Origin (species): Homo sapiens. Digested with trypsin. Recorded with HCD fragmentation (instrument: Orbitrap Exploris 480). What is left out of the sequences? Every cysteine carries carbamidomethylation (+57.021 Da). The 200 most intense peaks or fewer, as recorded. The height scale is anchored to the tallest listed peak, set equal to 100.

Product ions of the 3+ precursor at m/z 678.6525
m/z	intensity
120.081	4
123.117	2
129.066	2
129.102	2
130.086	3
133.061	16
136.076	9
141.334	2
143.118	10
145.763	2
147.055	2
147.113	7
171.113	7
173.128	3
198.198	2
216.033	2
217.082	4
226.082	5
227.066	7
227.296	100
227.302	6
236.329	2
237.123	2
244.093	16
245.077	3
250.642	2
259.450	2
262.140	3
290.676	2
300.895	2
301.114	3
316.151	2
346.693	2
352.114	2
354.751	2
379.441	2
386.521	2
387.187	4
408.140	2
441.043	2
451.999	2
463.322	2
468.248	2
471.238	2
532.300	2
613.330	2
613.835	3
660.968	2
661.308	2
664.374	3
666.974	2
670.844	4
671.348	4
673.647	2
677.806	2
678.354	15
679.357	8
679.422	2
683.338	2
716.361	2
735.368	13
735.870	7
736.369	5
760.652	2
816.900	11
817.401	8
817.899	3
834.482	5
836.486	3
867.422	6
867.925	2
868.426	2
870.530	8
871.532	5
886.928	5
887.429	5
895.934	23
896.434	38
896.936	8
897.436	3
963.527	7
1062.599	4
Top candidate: DQGTYEDYVEGLRVFDK [99%]
Precursor mass error: -1.0 ppm; Cleavages seen: 12 of 16; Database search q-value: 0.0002; Source protein: Myosin light polypeptide 6 (MYL6, P60660); Location: 82-98; Organism: Homo sapiens; Observed mass: 2032.936 Da
Ion assignments:
| m/z | ion |
|---|---|
| 147.113 | y1 |
| 262.140 | y2 |
| 664.374 | y5 |
| 834.482 | y7 |
| 963.527 | y8 |
| 1062.599 | y9 |
| 613.330 | y10++ |
| 670.844 | y11++ |
| 735.368 | y12++ |
| 816.900 | y13++ |
| 867.422 | y14++ |
| 895.934 | y15++ |
| 244.093 | b2 |
| 301.114 | b3 |
| 129.102 | y1-H2O |
| 130.086 | y1-NH3 |
| 886.928 | y15-H2O++ |
| 226.082 | b2-H2O |
| 227.066 | b2-NH3 |
| 408.140 | int. YED |
| 120.081 | imm(F) |
| 136.076 | imm(Y) |
| 613.835 | y10++ 13C |
| 671.348 | y11++ 13C |
| 735.870 | y12++ 13C |
| 736.369 | y12++ 13C2 |
| 817.401 | y13++ 13C |
| 817.899 | y13++ 13C2 |
| 867.925 | y14++ 13C |
| 868.426 | y14++ 13C2 |
| 887.429 | y15-H2O++ 13C |
| 896.434 | y15++ 13C |
| 896.936 | y15++ 13C2 |
| 897.436 | y15++ 13C3 |